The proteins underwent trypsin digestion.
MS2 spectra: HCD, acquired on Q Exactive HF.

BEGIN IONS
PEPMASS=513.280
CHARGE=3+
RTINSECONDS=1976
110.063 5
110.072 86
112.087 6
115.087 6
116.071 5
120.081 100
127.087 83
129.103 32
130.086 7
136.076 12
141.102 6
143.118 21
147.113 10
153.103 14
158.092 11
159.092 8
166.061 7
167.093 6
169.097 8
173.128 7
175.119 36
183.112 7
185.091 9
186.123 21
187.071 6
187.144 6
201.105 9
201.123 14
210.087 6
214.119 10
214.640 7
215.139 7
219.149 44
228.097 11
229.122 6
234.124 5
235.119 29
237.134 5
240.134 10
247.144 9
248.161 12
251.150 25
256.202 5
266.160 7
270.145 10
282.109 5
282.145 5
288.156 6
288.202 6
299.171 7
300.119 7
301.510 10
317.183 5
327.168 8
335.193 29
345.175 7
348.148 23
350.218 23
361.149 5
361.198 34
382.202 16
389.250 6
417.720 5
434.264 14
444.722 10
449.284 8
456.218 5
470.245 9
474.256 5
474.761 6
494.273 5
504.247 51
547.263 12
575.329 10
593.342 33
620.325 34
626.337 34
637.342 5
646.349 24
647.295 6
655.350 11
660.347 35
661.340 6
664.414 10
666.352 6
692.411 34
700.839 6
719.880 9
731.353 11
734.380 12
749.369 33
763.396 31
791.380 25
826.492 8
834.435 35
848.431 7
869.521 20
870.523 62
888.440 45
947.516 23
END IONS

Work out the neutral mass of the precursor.
The expression (m/z − 1.00728) × 3 evaluates to 1536.818 Da.

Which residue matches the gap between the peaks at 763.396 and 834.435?
It works out to 71.039, which fits alanine (A) (residue mass 71.037).

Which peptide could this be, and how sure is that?
VFGSTVLAHGVGHTR
Probability correct: 0.99

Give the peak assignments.
y1 (175.119), y4 (470.245), y6 (626.337), y7 (763.396), y7++ (382.202), y8 (834.435), y8++ (417.720), y9 (947.516), y13++ (646.349), y14++ (719.880), b2 (247.144), y1-NH3 (158.092), y13-H2O++ (637.342), a2 (219.149), int. GVG (214.119), int. STV-H2O (270.145), int. STV (288.156), int. GSTV (345.175), imm. H (110.072), imm. R-NH3 (112.087), imm. F (120.081)